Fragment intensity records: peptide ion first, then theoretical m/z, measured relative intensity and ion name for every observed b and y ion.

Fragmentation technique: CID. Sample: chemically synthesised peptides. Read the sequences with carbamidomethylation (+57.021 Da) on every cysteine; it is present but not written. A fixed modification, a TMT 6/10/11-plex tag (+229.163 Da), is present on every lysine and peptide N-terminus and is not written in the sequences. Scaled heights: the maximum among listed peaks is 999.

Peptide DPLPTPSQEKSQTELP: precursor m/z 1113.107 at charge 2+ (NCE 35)
<pre>
345.20 = 70 <b1>
442.25 = 20 <b2>
555.33 = 110 <b3>
753.43 = 70 <b5>
776.44 = 40 <b10++>
819.96 = 20 <b11++>
835.94 = 10 <y13++>
883.99 = 80 <b12++>
934.51 = 70 <b13++>
941.01 = 60 <y15++>
999.03 = 450 <b14++>
1031.59 = 30 <y7>
1055.58 = 999 <b15++>
1065.58 = 10 <b8>
1194.62 = 30 <b9>
1472.78 = 80 <y11>
1670.88 = 90 <y13>
1766.97 = 30 <b12>
1881.02 = 80 <y15>
</pre>

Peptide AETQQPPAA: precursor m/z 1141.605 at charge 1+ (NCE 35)
<pre>
355.20 = 10 <y4>
430.25 = 30 <b2>
531.30 = 30 <b3>
659.36 = 170 <b4>
787.41 = 999 <b5>
884.47 = 80 <b6>
1052.56 = 120 <b8>
</pre>

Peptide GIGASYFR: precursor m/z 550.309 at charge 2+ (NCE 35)
<pre>
175.12 = 227 <y1>
286.64 = 45 <y4++>
287.19 = 261 <b1>
322.19 = 45 <y2>
400.28 = 238 <b2>
407.22 = 11 <y7++>
457.30 = 136 <b3>
485.25 = 68 <y3>
528.33 = 829 <b4>
572.28 = 91 <y4>
615.37 = 568 <b5>
643.32 = 79 <y5>
700.34 = 454 <y6>
778.43 = 999 <b6>
813.43 = 148 <y7>
925.50 = 659 <b7>
</pre>

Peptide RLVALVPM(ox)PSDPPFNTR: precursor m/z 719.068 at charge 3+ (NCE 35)
<pre>
299.72 = 20 <b3++>
366.20 = 30 <y6++>
391.78 = 50 <b5++>
441.31 = 160 <b6++>
489.84 = 80 <b7++>
515.75 = 40 <y9++>
563.35 = 230 <b8++>
589.27 = 20 <y10++>
598.42 = 30 <b3>
634.33 = 30 <y5>
637.80 = 290 <y11++>
655.40 = 50 <b10++>
669.46 = 30 <b4>
687.33 = 70 <y12++>
731.38 = 999 <y6>
782.54 = 100 <b5>
846.41 = 30 <y7>
881.61 = 699 <b6>
883.50 = 60 <b14++>
933.44 = 10 <y8>
991.04 = 10 <b16++>
1030.50 = 230 <y9>
1125.70 = 40 <b8>
1177.53 = 10 <y10>
1274.58 = 40 <y11>
</pre>

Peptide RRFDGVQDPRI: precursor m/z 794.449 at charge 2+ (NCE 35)
<pre>
385.26 = 999 <y3>
386.27 = 150 <b1>
500.28 = 20 <y4>
542.37 = 20 <b2>
602.33 = 90 <b8++>
628.34 = 10 <y5>
650.85 = 10 <b9++>
689.44 = 30 <b3>
728.90 = 490 <b10++>
784.43 = 280 <y7>
804.47 = 110 <b4>
899.46 = 10 <y8>
1046.53 = 20 <y9>
1088.62 = 30 <b7>
1202.63 = 40 <y10>
1203.64 = 899 <b8>
</pre>

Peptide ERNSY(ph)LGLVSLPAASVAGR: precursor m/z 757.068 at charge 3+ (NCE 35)
<pre>
315.18 = 10 <b3++>
358.70 = 20 <b4++>
359.21 = 30 <b1>
364.71 = 40 <y8++>
402.25 = 10 <y4>
421.25 = 10 <y9++>
480.21 = 50 <b5++>
489.28 = 80 <y5>
514.30 = 20 <y11++>
515.31 = 20 <b2>
536.75 = 50 <b6++>
560.32 = 50 <y6>
565.27 = 130 <b7++>
570.84 = 10 <y12++>
599.35 = 40 <y13++>
621.81 = 300 <b8++>
629.36 = 20 <b3>
631.35 = 80 <y7>
655.89 = 30 <y14++>
671.34 = 330 <b9++>
714.86 = 130 <b10++>
716.39 = 70 <b4>
728.40 = 999 <y8>
771.40 = 90 <b11++>
777.41 = 20 <y15++>
819.93 = 20 <b12++>
820.92 = 30 <y16++>
841.49 = 120 <y9>
855.44 = 50 <b13++>
877.95 = 10 <y17++>
890.96 = 70 <b14++>
928.52 = 270 <y10>
934.48 = 20 <b15++>
956.00 = 40 <y18++>
959.42 = 20 <b5>
984.01 = 20 <b16++>
1019.53 = 40 <b17++>
1027.59 = 110 <y11>
1048.04 = 30 <b18++>
1072.50 = 20 <b6>
1129.52 = 10 <b7>
1140.67 = 10 <y12>
1197.69 = 20 <y13>
1242.61 = 30 <b8>
1341.68 = 20 <b9>
</pre>

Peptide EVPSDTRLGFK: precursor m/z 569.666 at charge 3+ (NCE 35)
<pre>
359.21 = 20 <b1>
458.28 = 30 <b2>
475.80 = 999 <y6++>
507.77 = 20 <b7++>
580.37 = 10 <y3>
625.36 = 20 <y9++>
674.89 = 20 <y10++>
693.45 = 20 <y4>
757.39 = 320 <b5>
</pre>

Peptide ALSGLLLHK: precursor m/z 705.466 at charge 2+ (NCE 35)
<pre>
301.21 = 290 <b1>
376.28 = 929 <y1>
414.29 = 260 <b2>
455.31 = 20 <y6++>
501.32 = 210 <b3>
513.33 = 999 <y2>
517.83 = 30 <b8++>
555.37 = 110 <y8++>
558.34 = 200 <b4>
626.42 = 789 <y3>
671.43 = 749 <b5>
739.50 = 420 <y4>
784.51 = 899 <b6>
852.59 = 170 <y5>
897.60 = 919 <b7>
909.61 = 200 <y6>
996.64 = 410 <y7>
1034.66 = 410 <b8>
1109.72 = 320 <y8>
</pre>

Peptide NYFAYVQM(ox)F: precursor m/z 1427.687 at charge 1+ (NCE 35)
<pre>
507.28 = 90 <b2>
654.34 = 240 <b3>
725.38 = 420 <b4>
888.45 = 789 <b5>
987.51 = 999 <b6>
1084.48 = 20 <y8>
1115.57 = 679 <b7>
1262.61 = 260 <b8>
</pre>

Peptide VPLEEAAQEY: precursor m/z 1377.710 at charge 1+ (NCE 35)
<pre>
539.38 = 40 <b3>
668.42 = 170 <b4>
797.46 = 320 <b5>
868.50 = 619 <b6>
939.53 = 480 <b7>
1049.48 = 450 <y9>
1067.59 = 689 <b8>
1196.64 = 999 <b9>
</pre>

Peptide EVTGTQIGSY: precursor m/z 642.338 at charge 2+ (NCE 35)
<pre>
182.08 = 26 <y1>
269.11 = 128 <y2>
326.13 = 256 <y3>
359.21 = 77 <b1>
439.22 = 333 <y4>
458.28 = 231 <b2>
559.33 = 154 <b3>
567.28 = 128 <y5>
616.35 = 77 <b4>
668.33 = 26 <y6>
717.40 = 179 <b5>
725.35 = 103 <y7>
826.39 = 154 <y8>
845.46 = 666 <b6>
925.46 = 26 <y9>
958.54 = 999 <b7>
1015.56 = 256 <b8>
1102.59 = 77 <b9>
</pre>

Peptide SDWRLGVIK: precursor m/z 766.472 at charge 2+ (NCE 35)
<pre>
317.20 = 10 <b1>
376.28 = 110 <y1>
432.23 = 160 <b2>
489.36 = 40 <y2>
522.30 = 10 <b7++>
550.86 = 999 <y7++>
578.84 = 20 <b8++>
588.43 = 50 <y3>
608.37 = 20 <y8++>
618.31 = 10 <b3>
645.45 = 40 <y4>
758.53 = 90 <y5>
774.41 = 20 <b4>
944.52 = 30 <b6>
1043.58 = 20 <b7>
1100.71 = 180 <y7>
1156.67 = 50 <b8>
</pre>